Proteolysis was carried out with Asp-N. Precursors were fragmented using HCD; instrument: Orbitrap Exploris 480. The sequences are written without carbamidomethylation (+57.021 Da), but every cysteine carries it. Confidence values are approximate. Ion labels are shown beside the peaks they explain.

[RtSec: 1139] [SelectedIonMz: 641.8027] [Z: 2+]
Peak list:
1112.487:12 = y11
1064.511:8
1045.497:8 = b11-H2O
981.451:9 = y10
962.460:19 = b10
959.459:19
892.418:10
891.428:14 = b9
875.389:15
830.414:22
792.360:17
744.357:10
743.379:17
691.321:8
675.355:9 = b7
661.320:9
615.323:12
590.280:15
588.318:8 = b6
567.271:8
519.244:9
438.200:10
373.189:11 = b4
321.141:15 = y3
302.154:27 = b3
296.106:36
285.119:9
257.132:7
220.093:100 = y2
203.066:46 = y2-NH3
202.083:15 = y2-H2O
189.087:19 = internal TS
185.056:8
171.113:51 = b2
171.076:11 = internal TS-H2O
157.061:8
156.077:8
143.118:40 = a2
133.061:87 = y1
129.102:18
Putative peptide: VAMAKSSSEATSN (confidence 0.99)
Modifications: none
Mass error: +2.9 ppm
Bonds covered: 9 of 12
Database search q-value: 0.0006
Measured neutral mass: 1281.591 Da
Peptide ends: one end was not made by the enzyme
Residues the ladder does not order: V1-A2, K5-S6, S8-E9